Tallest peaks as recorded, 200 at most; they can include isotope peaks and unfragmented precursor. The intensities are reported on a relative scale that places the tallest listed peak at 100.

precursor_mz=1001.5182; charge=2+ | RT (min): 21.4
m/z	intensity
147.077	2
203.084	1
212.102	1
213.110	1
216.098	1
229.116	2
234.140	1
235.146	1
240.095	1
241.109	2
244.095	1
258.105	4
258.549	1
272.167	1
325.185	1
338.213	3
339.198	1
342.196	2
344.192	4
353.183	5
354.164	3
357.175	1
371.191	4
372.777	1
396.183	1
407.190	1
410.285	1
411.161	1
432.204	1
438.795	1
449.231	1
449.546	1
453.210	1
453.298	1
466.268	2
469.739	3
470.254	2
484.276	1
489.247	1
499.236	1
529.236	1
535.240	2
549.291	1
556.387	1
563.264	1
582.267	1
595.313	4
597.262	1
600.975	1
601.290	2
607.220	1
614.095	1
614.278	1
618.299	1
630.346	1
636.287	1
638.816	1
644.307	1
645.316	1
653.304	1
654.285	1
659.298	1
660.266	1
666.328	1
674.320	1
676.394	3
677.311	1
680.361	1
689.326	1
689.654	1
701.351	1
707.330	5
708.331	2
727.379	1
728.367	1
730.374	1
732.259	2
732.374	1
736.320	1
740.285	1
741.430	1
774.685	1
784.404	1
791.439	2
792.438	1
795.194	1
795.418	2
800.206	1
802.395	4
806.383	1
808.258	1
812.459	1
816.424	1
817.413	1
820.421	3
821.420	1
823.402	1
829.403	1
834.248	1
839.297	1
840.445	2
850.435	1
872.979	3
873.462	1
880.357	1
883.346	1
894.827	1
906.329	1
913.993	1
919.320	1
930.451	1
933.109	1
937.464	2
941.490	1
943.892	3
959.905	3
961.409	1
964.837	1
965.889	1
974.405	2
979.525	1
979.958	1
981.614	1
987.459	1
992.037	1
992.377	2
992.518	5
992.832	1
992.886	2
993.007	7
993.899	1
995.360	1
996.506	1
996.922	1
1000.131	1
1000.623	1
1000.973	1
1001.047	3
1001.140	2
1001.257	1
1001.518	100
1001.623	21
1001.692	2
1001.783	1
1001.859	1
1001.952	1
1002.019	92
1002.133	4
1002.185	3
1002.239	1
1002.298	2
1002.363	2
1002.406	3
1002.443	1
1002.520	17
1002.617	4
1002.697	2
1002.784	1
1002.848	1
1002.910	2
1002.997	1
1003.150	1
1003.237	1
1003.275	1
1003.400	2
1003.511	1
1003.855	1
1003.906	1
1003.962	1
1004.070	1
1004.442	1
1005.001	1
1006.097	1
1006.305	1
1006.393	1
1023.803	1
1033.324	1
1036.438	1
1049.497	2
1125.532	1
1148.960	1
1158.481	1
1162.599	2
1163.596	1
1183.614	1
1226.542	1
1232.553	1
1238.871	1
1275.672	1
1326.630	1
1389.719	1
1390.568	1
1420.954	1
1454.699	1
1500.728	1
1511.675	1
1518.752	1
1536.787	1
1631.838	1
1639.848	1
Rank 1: EQLIENLIEEDKVSQSK - 99%
Modifications: none
Error: -2.4 ppm
Backbone bonds with an ion: 11 of 16
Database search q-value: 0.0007
Organism: Equus caballus
Peak identities: 234.140 y_2; 449.231 y_4; 676.394 y_6; 791.439 y_7; 1049.497 y_9; 1162.599 y_10; 1275.672 y_11; 1389.719 y_12; 1518.752 y_13; 1631.838 y_14; 816.424 y_14^2; 872.979 y_15^2; 258.105 b_2; 371.191 b_3; 484.276 b_4; 840.445 b_7; 1326.630 b_11; 344.192 y_3-H2O; 432.204 y_4-NH3; 1500.728 y_13-H2O; 240.095 b_2-H2O; 353.183 b_3-H2O; 354.164 b_3-NH3; 466.268 b_4-H2O; 595.313 b_5-H2O; 823.402 b_7-NH3; 1536.787 b_13-NH3; 992.518 precursor-H2O^2; 993.007 precursor-NH3^2; 1001.518 precursor^2; 357.175 int(IEN); 792.438 y_7 13C; 1163.596 y_10 13C

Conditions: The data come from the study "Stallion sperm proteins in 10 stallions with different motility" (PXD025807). Origin (species): Equus caballus. Conditions of this sample: material: spermatozoa; method: reversed-phase UHPLC, positive ESI, Q-TOF, auto MS/MS, label-free. The peptides result from digestion with trypsin. Fragmented using CID.